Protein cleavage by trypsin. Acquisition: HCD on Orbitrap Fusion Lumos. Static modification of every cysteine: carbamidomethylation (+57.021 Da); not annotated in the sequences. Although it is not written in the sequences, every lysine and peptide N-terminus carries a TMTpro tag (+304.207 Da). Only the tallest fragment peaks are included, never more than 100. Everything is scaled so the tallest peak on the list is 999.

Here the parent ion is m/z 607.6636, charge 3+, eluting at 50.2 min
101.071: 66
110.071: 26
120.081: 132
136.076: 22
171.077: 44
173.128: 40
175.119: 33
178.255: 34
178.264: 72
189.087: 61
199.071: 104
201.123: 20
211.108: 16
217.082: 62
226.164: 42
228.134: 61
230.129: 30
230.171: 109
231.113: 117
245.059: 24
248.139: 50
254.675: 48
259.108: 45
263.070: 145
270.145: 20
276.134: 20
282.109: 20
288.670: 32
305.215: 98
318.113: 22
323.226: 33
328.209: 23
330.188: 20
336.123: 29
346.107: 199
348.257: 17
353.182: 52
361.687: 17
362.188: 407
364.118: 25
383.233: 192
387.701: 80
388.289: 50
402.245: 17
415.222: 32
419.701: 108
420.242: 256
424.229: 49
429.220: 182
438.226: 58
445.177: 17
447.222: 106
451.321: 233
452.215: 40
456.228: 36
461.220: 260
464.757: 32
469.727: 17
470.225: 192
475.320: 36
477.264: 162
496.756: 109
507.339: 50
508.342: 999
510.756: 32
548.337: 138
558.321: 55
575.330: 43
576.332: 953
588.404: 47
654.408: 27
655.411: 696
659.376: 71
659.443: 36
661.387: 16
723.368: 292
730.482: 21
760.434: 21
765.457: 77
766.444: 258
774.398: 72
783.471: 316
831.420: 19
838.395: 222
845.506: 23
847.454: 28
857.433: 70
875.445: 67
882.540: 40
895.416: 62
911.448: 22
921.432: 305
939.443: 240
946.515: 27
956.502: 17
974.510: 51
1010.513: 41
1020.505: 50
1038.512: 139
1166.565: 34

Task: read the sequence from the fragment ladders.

Neutral mass 1819.969 Da (precursor m/z 607.6636, 3+).

y series, read from the C-terminus, beginning at water plus a proton (19.018):
y1 451.321: +432.303 = K(+304.21)
y2 508.342: +57.021 = G
y3 655.411: +147.069 = F
y4 783.471: +128.060 = Q
y5 882.540: +99.069 = V
What is left from the last y ion to MH+: 938.44 = a gap of unknown composition

For the b series, read from the N-terminus and start from a proton (1.007):
b1 420.242: +419.235 = tentatively D, after taking off the terminal +304.21
b2 477.264: +57.022 = G
b3 576.332: +99.068 = V
b4 723.368: +147.036 = M(+15.99)
b5 838.395: +115.027 = D
b6 939.443: +101.048 = T
b7 1038.512: +99.069 = V
b8 1166.565: +128.053 = Q
From the last b ion to the whole peptide (MH+, less water): 636.40 = a gap of unknown composition

What the steps support is (419.235 Da)GVM[Oxidation]DTVQFGK; they leave the rest open.

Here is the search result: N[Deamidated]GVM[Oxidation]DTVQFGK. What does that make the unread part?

419.235 Da is [TMTpro]-N[Deamidated], whose residues add up to 419.234.
The whole peptide comes to 1819.964 Da, against 1819.969 measured.

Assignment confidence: 0.99
Annotated peaks:
451.321 → y1
226.164 → y1++
508.342 → y2
254.675 → y2++
655.411 → y3
328.209 → y3++
783.471 → y4
882.540 → y5
420.242 → b1
477.264 → b2
576.332 → b3
723.368 → b4
838.395 → b5
939.443 → b6
1038.512 → b7
1166.565 → b8
765.457 → y4-H2O
766.444 → y4-NH3
558.321 → b3-H2O
774.398 → b5-CH4SO
875.445 → b6-CH4SO
921.432 → b6-H2O
974.510 → b7-CH4SO
1020.505 → b7-H2O
548.337 → a3
911.448 → a6
1010.513 → a7
173.128 → int. TV-CO
189.087 → int. DT-CO
199.071 → int. DT-H2O
201.123 → int. TV
217.082 → int. DT
228.134 → int. VQ
248.139 → int. QF-CO
263.070 → int. M[Oxidation]D
276.134 → int. QF
346.107 → int. M[Oxidation]DT-H2O
364.118 → int. M[Oxidation]DT
101.071 → imm. Q
120.081 → imm. F
305.215 → tag ion